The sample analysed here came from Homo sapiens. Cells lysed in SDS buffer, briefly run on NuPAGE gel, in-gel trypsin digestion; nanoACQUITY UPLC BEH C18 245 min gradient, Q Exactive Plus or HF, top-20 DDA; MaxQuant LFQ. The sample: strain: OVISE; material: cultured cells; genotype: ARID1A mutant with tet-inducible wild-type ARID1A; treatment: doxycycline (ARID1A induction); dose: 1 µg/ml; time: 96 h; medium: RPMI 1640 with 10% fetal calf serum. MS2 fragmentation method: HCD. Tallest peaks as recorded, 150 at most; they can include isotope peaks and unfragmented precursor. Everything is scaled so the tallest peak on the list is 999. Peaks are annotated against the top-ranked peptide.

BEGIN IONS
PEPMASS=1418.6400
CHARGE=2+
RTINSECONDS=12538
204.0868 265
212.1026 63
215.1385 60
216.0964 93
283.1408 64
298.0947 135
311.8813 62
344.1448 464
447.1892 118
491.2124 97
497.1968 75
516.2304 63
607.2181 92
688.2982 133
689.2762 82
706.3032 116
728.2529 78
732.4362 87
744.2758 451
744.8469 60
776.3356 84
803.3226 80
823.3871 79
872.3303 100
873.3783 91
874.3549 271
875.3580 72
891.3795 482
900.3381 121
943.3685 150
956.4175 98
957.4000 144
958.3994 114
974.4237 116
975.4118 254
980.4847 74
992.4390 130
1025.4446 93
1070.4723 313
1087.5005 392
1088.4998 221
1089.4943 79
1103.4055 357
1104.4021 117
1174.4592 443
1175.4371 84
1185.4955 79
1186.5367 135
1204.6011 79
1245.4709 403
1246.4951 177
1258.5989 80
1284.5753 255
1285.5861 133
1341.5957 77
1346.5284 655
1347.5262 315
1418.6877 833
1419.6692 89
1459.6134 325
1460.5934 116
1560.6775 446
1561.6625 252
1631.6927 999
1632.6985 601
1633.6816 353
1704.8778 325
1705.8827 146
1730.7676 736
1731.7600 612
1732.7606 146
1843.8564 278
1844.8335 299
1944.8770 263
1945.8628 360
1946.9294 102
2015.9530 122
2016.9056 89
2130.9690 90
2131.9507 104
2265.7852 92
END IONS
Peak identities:
- y4, 447.1892
- y5 +C(+57.02), 607.2181
- y6 +H, 744.2758
- y7 +Q, 872.3303
- y8 +A, 943.3685
- y9 +C(+57.02), 1103.4055
- y10 +A, 1174.4592
- y11 +A, 1245.4709
- y12 +T, 1346.5284
- y13 +L, 1459.6134
- y14 +T, 1560.6775
- y15 +A, 1631.6927
- y16 +V, 1730.7676
- y17 +I, 1843.8564
- y18 +T, 1944.8770
- y19 +A, 2015.9530
- b3 +DDL, 344.1448
- b4 +F, 491.2124
- b6 +NT, 706.3032
- b8 +NA, 891.3795
- b9 +T, 992.4390
- b11 +IV, 1204.6011
- b6-18, 688.2982
- b6-17, 689.2762
- b7-17, 803.3226
- b8-18, 873.3783
- b8-17, 874.3549
- b9-18, 974.4237
- b9-17, 975.4118
- b10-18, 1087.5005
- b12-17, 1258.5989
- b19-17, 1946.9294
- b22-17^2, 1186.5367
- TI internal, 215.1385
- NT internal, 216.0964
- HC(+57.02) internal, 298.0947
- b8-17 M+1, 875.3580
- b10-18 M+1, 1088.4998
- b10-18 M+2, 1089.4943
- y9 M+1, 1104.4021
- y12 M+1, 1347.5262
- y15 M+1, 1632.6985
- y16 M+1, 1731.7600
- y16 M+2, 1732.7606
Leading candidate: DDLFNTNATIVATLTAAC(+57.02)AQHC(+57.02)PEAM at M+1 (0.90)
Chemical formula: C118H187N33O42S3
Calculated monoisotopic mass: 2834.2674 Da
Share of listed intensity explained: 66%
Protein's organism: Homo sapiens
Precursor neutral mass: 2835.265 Da (M+1 peak)
Residues the ladder does not order: D1-L3, N5-T6, P23-M26